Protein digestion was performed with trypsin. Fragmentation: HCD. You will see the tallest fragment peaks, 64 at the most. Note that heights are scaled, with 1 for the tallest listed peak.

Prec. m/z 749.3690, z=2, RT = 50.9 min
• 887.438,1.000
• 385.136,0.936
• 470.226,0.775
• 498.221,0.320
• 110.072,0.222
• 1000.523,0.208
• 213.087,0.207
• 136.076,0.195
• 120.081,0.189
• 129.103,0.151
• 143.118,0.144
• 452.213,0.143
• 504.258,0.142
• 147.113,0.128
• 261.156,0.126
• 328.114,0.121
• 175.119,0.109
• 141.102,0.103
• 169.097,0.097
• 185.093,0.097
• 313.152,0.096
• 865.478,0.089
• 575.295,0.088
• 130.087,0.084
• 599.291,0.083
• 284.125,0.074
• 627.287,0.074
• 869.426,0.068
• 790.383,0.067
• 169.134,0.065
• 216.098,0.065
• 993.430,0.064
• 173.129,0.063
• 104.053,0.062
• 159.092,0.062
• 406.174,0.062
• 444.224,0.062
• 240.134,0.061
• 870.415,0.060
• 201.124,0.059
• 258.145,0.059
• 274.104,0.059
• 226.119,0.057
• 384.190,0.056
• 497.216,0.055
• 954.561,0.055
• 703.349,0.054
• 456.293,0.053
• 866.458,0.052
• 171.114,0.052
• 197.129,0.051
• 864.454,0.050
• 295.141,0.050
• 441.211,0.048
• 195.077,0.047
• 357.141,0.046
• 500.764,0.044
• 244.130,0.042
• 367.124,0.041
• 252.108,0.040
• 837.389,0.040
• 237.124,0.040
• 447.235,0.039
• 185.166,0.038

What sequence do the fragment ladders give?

Precursor m/z 749.3690 at 2+ works out to 1496.723 Da neutral mass.

y ladder as read from the C-terminus, with water plus a proton (19.018) as the base:
y1 147.113: +128.095 = K
y2 261.156: +114.043 = N
y3 447.235: +186.079 = W
y4 504.258: +57.023 = G
y5 575.295: +71.037 = A
y6 703.349: +128.054 = Q
y7 790.383: +87.034 = S
y8 887.438: +97.055 = P
y9 1000.523: +113.085 = L/I
Step from the last y ion to MH+: 497.21 = an unread stretch

The b ions, taken from the N-terminus, build up from a proton (1.007):
b2 213.087: +212.080 = a gap (could be D + P, in either order)
b3 328.114: +115.027 = D
b4 385.136: +57.022 = G
b5 498.221: +113.085 = L/I

So far the sequence reads <212.080>DGLLPSQAGWNK, with masses in place of the unread parts. Read L as L or I.

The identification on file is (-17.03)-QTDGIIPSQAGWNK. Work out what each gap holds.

212.080 = (-17.03)-QT (calculated 212.080)
The whole peptide comes to 1496.726 Da, against 1496.723 measured.

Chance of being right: 99%
Peak assignments:
129.103 y1-H2O
130.087 y1-NH3
143.118 int(GI-CO)
147.113 y1
159.092 immonium W
171.114 int(GI)
185.093 a2
195.077 b2-H2O
213.087 b2
216.098 int(SQ)
244.130 y2-NH3
261.156 y2
274.104 int(TDG)
295.141 int(PSQ-H2O)
313.152 int(PSQ)
328.114 b3
357.141 a4
367.124 b4-H2O
384.190 int(PSQA)
385.136 b4
441.211 int(PSQAG)
444.224 y8++
447.235 y3
470.226 a5
498.221 b5
500.764 y9++
504.258 y4
575.295 y5
627.287 int(PSQAGW)
703.349 y6
790.383 y7
869.426 y8-H2O
870.415 y8-NH3
887.438 y8
1000.523 y9